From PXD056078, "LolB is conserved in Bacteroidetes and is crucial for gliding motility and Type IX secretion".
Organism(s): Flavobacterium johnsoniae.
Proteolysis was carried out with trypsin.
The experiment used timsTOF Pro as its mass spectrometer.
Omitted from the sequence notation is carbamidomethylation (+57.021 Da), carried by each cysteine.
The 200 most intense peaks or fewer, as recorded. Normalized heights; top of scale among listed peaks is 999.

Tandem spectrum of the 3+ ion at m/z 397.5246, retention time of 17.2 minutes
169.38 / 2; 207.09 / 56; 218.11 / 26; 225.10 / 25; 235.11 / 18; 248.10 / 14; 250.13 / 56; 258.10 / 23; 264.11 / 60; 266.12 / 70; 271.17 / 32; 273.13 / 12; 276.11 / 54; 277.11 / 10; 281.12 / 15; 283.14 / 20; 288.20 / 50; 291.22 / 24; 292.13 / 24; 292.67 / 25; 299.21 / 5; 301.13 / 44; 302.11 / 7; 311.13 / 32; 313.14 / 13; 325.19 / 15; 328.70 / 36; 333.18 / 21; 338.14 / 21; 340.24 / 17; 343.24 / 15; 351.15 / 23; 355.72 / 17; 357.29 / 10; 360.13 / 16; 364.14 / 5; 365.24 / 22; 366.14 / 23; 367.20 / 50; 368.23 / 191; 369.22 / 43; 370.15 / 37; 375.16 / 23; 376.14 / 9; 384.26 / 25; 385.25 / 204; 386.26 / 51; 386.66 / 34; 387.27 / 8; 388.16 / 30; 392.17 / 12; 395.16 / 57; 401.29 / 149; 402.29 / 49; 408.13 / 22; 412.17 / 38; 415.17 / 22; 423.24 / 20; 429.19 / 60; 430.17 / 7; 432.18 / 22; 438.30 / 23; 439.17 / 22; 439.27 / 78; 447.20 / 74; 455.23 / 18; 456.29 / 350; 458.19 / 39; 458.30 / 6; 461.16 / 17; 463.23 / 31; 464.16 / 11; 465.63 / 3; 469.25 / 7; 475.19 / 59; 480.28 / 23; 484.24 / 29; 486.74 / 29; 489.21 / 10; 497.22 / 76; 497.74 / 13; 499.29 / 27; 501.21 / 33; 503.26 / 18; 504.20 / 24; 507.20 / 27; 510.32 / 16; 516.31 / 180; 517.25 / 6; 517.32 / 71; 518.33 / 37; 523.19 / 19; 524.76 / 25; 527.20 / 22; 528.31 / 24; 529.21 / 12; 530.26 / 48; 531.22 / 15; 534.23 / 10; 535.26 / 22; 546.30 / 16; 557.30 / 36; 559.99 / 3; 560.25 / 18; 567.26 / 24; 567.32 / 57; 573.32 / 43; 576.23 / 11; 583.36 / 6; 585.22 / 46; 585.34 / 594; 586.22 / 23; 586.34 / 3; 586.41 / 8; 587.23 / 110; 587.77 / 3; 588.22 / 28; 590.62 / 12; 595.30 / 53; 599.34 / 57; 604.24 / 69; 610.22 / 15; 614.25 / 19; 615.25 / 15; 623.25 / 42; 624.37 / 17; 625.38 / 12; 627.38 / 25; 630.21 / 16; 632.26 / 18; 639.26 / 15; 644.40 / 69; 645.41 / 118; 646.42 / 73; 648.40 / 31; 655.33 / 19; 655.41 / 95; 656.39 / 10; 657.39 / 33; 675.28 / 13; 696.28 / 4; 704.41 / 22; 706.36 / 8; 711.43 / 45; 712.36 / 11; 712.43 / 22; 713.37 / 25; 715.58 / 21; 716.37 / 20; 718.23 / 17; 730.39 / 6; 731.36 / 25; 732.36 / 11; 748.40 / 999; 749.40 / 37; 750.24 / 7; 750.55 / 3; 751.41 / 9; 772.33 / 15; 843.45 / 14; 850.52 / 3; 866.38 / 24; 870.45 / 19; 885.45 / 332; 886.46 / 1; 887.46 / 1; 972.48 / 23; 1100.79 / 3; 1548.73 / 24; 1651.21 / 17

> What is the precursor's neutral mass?
It comes to 1189.552 Da, via (m/z − 1.00728) × 3.

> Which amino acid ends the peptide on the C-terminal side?
Arginine, written R.

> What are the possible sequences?
MSSHYEAPIR
P(correct): 99%
Other possibilities: none found

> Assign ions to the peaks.
int(SH) 225.10
y2 288.20
y3-NH3 368.23
int(SHY-H2O) 370.15
y3 385.25
y3 iso1 386.26
int(SHY) 388.16
int(HYE) 430.17
y4-NH3 439.27
y4 456.29
int(SSHY) 475.19
y8 2+ 486.74
y9 2+ 530.26
y5-H2O 567.32
y5 585.34
y5 iso1 586.34
b5-H2O 588.22
y6-H2O 730.39
y6-NH3 731.36
y6-NH3 iso1 732.36
y6 748.40
y6 iso1 749.40
y7 885.45
y7 iso1 886.46
y7 iso2 887.46
y8 972.48

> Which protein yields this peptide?
Quinol:cytochrome c oxidoreductase quinone-binding subunit 1 (SAMN05444388_101279, A0A1M6RBZ0), residues 1 to 10 (other genes whose proteins hold it: 1).

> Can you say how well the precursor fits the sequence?
Against the calculated m/z of 397.5256, the error is -2.5 ppm.